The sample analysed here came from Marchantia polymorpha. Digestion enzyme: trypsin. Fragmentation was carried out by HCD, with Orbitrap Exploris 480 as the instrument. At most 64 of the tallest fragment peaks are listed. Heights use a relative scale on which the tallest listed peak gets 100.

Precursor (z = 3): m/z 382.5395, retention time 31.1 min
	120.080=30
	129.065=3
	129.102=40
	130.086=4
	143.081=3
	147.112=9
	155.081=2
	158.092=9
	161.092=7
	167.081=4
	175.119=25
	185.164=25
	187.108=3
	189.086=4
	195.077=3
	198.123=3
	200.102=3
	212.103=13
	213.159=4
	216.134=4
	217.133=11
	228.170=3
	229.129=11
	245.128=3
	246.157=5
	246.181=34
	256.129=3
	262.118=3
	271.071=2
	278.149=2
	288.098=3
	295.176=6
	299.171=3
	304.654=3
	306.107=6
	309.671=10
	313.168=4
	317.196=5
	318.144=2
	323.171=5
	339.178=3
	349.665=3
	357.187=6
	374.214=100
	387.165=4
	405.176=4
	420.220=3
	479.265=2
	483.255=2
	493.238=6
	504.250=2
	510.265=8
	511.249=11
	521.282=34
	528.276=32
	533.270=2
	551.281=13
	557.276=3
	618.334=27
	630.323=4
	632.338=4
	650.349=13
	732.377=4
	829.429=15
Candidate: TSKPNPFGAAR
Posterior probability: 0.99
Alternative assignments: none found
Mods: none
Formula: C50H80N16O15
Backbone bonds with an ion: 8 of 10
Organism: Marchantia polymorpha
Stretches of unproven order: T1-S2, K3-P4
Marked peaks:
374.214 → y4
521.282 → y5
528.276 → b5
120.080 → imm(F)
618.334 → y6
175.119 → y1
212.103 → int. PN
217.133 → int. PF-28
511.249 → b5-17
229.129 → y2-17
309.671 → y6^2
158.092 → y1-17
510.265 → b5-18
161.092 → a2
357.187 → y4-17
317.196 → y3
246.157 → y2
732.377 → y7
313.168 → b6^2
189.086 → b2
216.134 → int. SK
256.129 → b5-17^2
304.654 → b6-17^2
200.102 → int. GAA
299.171 → b3-18
129.065 → int. GA
198.123 → int. SK-18
143.081 → int. AA
245.128 → int. PF
479.265 → y9^2
504.250 → y5-17